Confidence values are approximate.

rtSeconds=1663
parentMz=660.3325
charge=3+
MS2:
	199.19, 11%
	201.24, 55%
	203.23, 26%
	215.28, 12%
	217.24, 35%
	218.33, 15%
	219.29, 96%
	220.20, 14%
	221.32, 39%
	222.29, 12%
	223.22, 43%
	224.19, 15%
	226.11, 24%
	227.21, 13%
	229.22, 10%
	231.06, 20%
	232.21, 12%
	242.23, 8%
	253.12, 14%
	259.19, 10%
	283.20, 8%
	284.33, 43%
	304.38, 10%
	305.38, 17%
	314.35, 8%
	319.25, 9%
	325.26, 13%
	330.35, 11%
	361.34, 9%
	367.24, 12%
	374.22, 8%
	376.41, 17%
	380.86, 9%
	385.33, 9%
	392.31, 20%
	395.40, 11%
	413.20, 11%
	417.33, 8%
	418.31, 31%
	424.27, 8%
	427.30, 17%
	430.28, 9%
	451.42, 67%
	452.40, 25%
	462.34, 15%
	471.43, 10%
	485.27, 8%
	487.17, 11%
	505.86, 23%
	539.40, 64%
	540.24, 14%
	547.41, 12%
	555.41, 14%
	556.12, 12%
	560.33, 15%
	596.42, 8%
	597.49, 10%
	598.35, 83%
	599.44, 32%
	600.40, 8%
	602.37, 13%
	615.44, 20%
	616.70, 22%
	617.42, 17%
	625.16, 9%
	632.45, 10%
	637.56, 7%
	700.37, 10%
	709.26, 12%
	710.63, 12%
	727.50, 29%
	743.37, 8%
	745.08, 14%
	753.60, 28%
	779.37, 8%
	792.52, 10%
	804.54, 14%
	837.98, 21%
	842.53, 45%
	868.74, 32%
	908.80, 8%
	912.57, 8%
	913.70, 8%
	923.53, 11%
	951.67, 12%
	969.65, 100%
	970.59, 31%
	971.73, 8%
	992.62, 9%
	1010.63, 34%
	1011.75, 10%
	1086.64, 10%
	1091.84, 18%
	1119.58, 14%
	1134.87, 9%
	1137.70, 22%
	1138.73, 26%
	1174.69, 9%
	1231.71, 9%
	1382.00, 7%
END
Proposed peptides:
1. [+304.2054]-AYVDDTPADEM[+15.9949]K[+304.2054] (confident)
Mods: an iTRAQ 8-plex tag on the N-terminus, oxidation on M11 and an iTRAQ 8-plex tag on K12
Formula: C71[13C]14H135N19[15N]2O30S
Error: -2.9 ppm
Backbone bonds with an ion: 8 of 11
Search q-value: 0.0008
Measured neutral mass: 1977.976 Da
Order not shown by the fragments: V3-D4, D5-T6, P7-A8
Marked peaks: 376.41 [b1], 451.42 [y1], 452.40 [y1 13C], 485.27 [b6++], 505.86 [y6++], 539.40 [b2], 540.24 [b2 13C], 598.35 [y2], 599.44 [y2 13C], 727.50 [y3], 753.60 [b4], 842.53 [y4], 969.65 [b6], 970.59 [b6 13C], 1010.63 [y6], 1011.75 [y6 13C], 1137.70 [b8]

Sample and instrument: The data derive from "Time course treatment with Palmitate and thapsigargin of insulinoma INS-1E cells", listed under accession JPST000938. Derived from Rattus rattus. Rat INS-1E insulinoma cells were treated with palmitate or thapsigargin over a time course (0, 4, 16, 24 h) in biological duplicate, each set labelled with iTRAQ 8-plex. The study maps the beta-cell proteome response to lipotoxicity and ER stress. Experimental condition: material: INS-1E insulinoma cells; strain: INS-1E. Digested with trypsin. Data were collected with CID fragmentation on LTQ Orbitrap Velos. Fragment m/z values are accurate only to about 0.5.